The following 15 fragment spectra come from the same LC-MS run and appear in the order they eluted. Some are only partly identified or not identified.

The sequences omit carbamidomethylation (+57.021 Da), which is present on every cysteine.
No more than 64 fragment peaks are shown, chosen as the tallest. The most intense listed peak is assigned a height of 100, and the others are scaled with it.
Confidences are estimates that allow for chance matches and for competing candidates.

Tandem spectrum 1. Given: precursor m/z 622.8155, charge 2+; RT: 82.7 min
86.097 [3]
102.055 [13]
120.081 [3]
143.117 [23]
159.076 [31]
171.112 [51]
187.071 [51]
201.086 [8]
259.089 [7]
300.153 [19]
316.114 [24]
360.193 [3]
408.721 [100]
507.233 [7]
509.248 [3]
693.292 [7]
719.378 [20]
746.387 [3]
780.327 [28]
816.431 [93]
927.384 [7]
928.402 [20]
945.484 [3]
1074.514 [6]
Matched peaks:
509.248,y4
719.378,y6
360.193,y6++
816.431,y7
408.721,y7++
945.484,y8
1074.514,y9
171.112,b2
300.153,b3
143.117,a2
201.086,internal AE
259.089,internal EE
86.097,Imm-L/I
102.055,Imm-E
Candidates, best first:
1. VAEEPPLYGNR, probability 99%
Matched intensity: 66%

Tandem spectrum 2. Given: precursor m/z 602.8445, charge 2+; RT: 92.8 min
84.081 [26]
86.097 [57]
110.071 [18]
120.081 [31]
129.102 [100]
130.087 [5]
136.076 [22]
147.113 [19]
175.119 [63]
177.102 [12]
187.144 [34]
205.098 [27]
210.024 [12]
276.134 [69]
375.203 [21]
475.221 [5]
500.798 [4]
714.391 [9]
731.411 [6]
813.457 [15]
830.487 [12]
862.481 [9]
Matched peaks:
175.119,y1
731.411,y6
830.487,y7
500.798,y9++
205.098,b2
276.134,b3
375.203,b4
714.391,y6-NH3
813.457,y7-NH3
177.102,a2
120.081,Imm-F
Candidates, best first:
1. GFAVVATEVRR, probability 99%
Matched intensity: 47%

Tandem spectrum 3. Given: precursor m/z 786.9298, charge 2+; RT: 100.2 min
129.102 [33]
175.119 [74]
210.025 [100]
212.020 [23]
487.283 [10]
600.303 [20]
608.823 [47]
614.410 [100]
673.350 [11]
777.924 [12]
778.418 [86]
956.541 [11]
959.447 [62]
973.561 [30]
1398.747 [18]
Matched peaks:
175.119,y1
614.410,y5
973.561,y8
487.283,y8++
608.823,y10++
673.350,y11++
600.303,b5
959.447,b8
1398.747,b12
956.541,y8-NH3
777.924,prec-H2O++
778.418,prec-NH3++
Candidates, best first:
1. VKENEPFDVALRR, probability 90%
Matched intensity: 75%

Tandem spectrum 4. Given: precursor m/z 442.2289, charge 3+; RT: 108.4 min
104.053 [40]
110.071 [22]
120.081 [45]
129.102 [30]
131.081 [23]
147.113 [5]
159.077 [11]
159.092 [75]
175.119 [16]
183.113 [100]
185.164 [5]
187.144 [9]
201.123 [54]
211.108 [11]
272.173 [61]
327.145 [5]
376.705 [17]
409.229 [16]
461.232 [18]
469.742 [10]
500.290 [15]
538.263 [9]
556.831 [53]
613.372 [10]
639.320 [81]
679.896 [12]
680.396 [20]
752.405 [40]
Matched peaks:
175.119,y1
272.173,y2
409.229,y3
538.263,y4
639.320,y5
752.405,y6
376.705,y6++
469.742,y7++
461.232,y7-NH3++
211.108,b2-H2O
201.123,a2
131.081,internal GT-CO
159.077,internal GT
110.071,Imm-H
159.092,Imm-W
Candidates, best first:
1. EVGTWLTEHPR, probability 90%
Matched intensity: 57%

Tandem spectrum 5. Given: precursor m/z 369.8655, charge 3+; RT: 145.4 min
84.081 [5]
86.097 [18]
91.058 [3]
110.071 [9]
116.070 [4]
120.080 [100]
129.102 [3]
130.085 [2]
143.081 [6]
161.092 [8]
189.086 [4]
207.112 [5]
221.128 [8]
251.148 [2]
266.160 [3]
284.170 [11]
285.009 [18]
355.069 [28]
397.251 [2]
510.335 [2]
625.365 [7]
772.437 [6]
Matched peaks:
284.170,y2
397.251,y3
510.335,y4
625.365,y5
772.437,y6
129.102,y1-H2O
130.085,y1-NH3
266.160,y2-H2O
207.112,a2
161.092,internal ST-CO
189.086,internal ST
251.148,internal LH
84.081,Imm-K-NH3
86.097,Imm-L/I
110.071,Imm-H
120.080,Imm-F
Candidates, best first:
1. FSTFDLLHK, probability 99%
Matched intensity: 74%

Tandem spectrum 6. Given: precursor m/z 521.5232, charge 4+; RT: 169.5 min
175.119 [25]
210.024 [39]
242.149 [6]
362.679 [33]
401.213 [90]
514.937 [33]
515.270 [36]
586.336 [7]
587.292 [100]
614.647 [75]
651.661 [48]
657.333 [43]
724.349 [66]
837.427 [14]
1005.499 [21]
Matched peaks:
175.119,y1
401.213,y3
587.292,y4
724.349,y5
362.679,y5++
837.427,y6
614.647,y14+++
657.333,y15+++
242.149,b2
Candidates, best first:
1. LQTDRIDLYQLHWPER, probability 90%
Matched intensity: 71%

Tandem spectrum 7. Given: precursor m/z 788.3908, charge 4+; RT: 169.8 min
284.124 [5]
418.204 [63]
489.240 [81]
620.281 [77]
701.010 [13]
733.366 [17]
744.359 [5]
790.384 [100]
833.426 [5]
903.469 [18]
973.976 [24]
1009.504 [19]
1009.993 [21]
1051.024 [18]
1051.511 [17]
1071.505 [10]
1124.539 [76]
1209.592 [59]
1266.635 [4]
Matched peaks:
418.204,y4
489.240,y5
620.281,y6
733.366,y7
790.384,y8
903.469,y9
973.976,b18++
1009.504,b19++
1124.539,b21++
1209.592,b23++
284.124,b3-H2O
1051.511,b20-NH3++
Candidates, best first:
1. DSVIISLHCHNDRGTGIAATELGLMAGADR, probability 45%
2. DSVLISLHCHNDRGTGIAATELGLMAGADR, probability 45%

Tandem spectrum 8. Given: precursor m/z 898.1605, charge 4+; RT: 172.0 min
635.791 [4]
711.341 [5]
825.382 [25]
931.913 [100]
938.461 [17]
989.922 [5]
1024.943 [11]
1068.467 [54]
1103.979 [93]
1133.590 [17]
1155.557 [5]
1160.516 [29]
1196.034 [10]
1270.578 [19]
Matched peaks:
931.913,y14++
1024.943,y16++
1068.467,y17++
1103.979,y18++
1160.516,y19++
1196.034,y20++
711.341,b7
825.382,b9
938.461,b10
1270.578,b13
635.791,b13++
Candidates, best first:
1. SHTVSAQGGITCAIASADPNDDWRWHMYDTVK, probability 90%
Matched intensity: 93%

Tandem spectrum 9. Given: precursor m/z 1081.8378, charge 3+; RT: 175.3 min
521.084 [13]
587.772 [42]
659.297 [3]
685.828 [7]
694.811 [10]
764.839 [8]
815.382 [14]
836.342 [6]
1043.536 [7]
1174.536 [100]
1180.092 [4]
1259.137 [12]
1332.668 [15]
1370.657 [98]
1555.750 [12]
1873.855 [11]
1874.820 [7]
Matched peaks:
836.342,y7
1174.536,y10
587.772,y10++
1370.657,y12
685.828,y12++
1555.750,y14
815.382,b6
659.297,b10++
694.811,b11++
1873.855,b17
764.839,b13-H2O++
Candidates, best first:
1. WYQSHLPEFEAASAAGQPVPQIQMDDAEK, probability 90%
Matched intensity: 84%

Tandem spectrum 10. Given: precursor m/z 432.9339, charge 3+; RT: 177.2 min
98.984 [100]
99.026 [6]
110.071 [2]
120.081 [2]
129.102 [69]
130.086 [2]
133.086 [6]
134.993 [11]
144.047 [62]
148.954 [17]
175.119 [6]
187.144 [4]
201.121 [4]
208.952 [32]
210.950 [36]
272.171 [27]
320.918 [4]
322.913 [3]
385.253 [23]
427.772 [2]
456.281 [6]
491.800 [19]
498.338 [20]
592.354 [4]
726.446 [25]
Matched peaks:
175.119,y1
272.171,y2
385.253,y3
498.338,y4
726.446,y6
427.772,y7++
592.354,y10++
187.144,a2
Candidates, best first:
1. LTDLKDLLLPR, probability 90%
2. LTDLKDLILPR, probability 5%
Matched intensity: 23%

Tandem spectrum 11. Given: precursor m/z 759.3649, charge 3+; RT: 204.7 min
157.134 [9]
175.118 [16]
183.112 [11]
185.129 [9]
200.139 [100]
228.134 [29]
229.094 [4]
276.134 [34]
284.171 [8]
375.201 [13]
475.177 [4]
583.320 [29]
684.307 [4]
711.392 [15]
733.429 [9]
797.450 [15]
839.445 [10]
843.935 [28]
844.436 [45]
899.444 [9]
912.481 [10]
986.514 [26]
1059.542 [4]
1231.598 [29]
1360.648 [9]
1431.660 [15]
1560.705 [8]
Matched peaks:
284.171,y2
583.320,y5
797.450,y7
912.481,y8
1059.542,y9
1231.598,y11
1360.648,y12
1431.660,y13
1560.705,y14
228.134,b2
375.201,b3
200.139,a2
229.094,internal NN
Candidates, best first:
1. NLFNNLEAEGDFDTLGLEHK, probability 99%
Matched intensity: 55%

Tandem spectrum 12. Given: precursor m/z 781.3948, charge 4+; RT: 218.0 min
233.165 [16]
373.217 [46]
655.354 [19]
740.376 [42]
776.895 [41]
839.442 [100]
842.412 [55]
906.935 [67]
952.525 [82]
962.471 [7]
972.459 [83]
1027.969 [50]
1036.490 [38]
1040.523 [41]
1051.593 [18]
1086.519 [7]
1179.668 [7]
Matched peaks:
373.217,y3
655.354,y11++
776.895,y13++
842.412,y14++
906.935,y15++
972.459,y16++
1036.490,y17++
740.376,b6
839.442,b7
952.525,b8
1051.593,b9
1179.668,b10
1027.969,y17-NH3++
Candidates, best first:
1. KFFPGYVLVQMEMNEGTWHLVKDTPR, probability 90%
Matched intensity: 90%

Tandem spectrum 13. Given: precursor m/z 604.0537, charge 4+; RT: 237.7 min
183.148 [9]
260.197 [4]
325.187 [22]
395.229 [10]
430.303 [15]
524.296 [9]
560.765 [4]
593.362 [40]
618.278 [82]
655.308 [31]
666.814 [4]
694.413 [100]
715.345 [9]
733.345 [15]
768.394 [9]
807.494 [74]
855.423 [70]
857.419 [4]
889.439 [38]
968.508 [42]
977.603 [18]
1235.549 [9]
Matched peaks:
395.229,y3
655.308,y5
768.394,y6
855.423,y7
968.508,y8
560.765,b10++
1235.549,b11
618.278,b11++
Candidates, best first:
1. MFKHVDAYAGDPILSLMETFK, probability 90%
Matched intensity: 42%

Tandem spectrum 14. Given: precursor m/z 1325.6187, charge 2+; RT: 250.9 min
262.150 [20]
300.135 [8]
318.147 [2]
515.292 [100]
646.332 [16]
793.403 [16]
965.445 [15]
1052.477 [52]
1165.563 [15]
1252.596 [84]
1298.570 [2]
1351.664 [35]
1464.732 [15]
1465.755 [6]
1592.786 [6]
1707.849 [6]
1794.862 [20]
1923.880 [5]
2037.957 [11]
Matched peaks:
262.150,y2
515.292,y5
646.332,y6
793.403,y7
965.445,y9
1052.477,y10
1165.563,y11
1252.596,y12
1351.664,y13
1464.732,y14
1592.786,y15
1707.849,y16
1794.862,y17
2037.957,y19
318.147,b3
1298.570,b11
300.135,b3-H2O
Candidates, best first:
1. MSVFFNESDQLVSLSGDFMPGVSR with an M+1 precursor, probability 90%
Matched intensity: 98%

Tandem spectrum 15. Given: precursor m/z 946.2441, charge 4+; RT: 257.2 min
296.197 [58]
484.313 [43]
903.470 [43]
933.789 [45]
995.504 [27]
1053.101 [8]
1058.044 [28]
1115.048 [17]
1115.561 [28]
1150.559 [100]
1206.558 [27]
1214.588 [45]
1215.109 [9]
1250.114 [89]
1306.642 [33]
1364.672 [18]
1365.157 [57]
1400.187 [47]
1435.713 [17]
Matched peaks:
1058.044,y19++
1115.048,y20++
1150.559,y21++
1214.588,y22++
1250.114,y23++
1364.672,y25++
1400.187,y26++
933.789,y26+++
1435.713,y27++
484.313,b5
296.197,b3-H2O
Candidates, best first:
1. ISLVALAMIAATQAQANDQADSKGFIEDSHANVLLR, probability 65%
2. ISLVALAMIAATQAQANDQADSKGFLEDSHANVLLR, probability 25%

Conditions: The sample was taken from Pseudomonas putida KT2440. Recorded for this sample: strain: PaW85 (KT2440 isogenic); material: whole cells; genotype: truA deletion; medium: M9 glucose + casamino acids; time: mid-log phase. Cleaved with trypsin. Instrument = LTQ Orbitrap XL.